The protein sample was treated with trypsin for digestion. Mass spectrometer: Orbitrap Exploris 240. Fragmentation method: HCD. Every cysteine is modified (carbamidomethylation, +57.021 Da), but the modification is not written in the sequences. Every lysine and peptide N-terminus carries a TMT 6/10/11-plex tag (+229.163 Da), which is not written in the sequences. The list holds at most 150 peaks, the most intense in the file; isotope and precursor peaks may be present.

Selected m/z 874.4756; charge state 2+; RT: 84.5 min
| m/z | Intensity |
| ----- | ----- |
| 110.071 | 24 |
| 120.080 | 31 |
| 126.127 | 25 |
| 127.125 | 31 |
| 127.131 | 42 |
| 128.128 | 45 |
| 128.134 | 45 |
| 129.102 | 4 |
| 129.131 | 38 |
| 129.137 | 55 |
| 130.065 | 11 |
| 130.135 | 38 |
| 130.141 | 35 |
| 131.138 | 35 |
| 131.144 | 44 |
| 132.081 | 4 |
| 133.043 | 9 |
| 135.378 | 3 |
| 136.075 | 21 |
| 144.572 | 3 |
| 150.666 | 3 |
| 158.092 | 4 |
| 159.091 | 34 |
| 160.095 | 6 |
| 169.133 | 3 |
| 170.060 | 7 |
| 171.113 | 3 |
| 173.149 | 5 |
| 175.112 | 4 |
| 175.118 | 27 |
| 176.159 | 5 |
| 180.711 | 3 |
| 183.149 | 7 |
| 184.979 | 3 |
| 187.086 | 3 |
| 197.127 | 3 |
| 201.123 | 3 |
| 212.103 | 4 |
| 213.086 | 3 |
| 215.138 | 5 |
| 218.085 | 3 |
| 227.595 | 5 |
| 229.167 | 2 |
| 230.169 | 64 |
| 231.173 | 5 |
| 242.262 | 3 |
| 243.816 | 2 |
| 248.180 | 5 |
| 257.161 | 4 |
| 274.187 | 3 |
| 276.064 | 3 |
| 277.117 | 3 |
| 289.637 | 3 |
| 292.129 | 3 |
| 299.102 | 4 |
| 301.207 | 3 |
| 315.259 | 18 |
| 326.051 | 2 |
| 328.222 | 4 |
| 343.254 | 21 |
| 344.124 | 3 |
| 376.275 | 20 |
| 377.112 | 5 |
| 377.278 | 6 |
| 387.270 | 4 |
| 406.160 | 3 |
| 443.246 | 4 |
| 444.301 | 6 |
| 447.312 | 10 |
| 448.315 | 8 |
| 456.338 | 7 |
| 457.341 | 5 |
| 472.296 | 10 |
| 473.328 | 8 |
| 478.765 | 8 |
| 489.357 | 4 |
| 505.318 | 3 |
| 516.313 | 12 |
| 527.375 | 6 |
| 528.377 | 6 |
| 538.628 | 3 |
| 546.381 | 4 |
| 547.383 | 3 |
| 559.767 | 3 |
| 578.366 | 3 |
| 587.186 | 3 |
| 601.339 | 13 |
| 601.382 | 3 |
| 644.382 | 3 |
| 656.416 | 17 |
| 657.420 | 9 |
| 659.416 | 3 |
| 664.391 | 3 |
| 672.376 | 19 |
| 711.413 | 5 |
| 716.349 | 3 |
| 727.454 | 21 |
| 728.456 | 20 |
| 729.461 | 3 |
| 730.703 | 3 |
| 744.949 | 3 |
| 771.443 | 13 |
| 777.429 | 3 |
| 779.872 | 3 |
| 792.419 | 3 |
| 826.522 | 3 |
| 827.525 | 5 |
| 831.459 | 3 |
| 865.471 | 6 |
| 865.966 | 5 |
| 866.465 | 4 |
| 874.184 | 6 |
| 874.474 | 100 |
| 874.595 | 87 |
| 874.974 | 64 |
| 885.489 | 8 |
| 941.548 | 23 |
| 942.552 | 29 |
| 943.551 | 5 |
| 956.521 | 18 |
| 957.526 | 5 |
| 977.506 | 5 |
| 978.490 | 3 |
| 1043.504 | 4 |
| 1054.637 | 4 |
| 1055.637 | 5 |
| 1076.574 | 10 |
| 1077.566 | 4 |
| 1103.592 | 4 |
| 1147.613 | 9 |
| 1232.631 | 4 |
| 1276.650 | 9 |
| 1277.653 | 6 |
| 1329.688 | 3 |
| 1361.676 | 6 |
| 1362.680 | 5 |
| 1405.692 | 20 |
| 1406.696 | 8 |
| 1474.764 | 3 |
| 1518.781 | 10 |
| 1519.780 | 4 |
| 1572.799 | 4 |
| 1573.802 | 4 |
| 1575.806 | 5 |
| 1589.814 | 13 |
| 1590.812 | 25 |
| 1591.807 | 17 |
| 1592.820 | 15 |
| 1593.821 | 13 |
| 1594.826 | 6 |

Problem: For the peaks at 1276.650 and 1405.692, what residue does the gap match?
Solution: The gap is 129.042, which matches glutamate (E), residue mass 129.043.

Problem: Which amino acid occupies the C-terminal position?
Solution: Arginine, symbol R.

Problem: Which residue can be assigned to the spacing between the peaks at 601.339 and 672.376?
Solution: A difference of 71.037 is observed; it matches alanine (A), residue mass 71.037.

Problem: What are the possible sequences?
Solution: IEEAVNAFEELVR
Posterior probability: 0.99
Next best: none close

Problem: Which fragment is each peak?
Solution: y1 (175.118); y2 (274.187); y3 (387.270); y4 (516.313); y6 (792.419); y8 (977.506); y9 (1076.574); y10 (1147.613); y11 (1276.650); y12 (1405.692); b1 (343.254); b2 (472.296); b3 (601.339); b4 (672.376); b5 (771.443); b6 (885.489); b7 (956.521); b8 (1103.592); b9 (1232.631); b10 (1361.676); b11 (1474.764); y1-NH3 (158.092); y2-NH3 (257.161); a1 (315.259); a2 (444.301); a4 (644.382); p-H2O++ (865.471); p++ (874.474); int(FEE) (406.160); Imm-F (120.080); cleaved tag (230.169); reporter (126.127); reporter (127.125); reporter (127.131); reporter (128.128); reporter (128.134); reporter (129.131); reporter (129.137); reporter (130.135); reporter (130.141); reporter (131.138); reporter (131.144); cleaved tag isotope (231.173); p-H2O++ isotope (865.966); p-H2O++ 2nd isotope (866.465); p++ isotope (874.974); b7 isotope (957.526); y11 isotope (1277.653); b10 isotope (1362.680); y12 isotope (1406.696)

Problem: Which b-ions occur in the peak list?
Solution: b1, b2, b3, b4, b5, b6, b7, b8, b9, b10 and b11.

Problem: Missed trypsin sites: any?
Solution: None.

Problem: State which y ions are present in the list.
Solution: y1, y2, y3, y4, y6, y8, y9, y10, y11 and y12.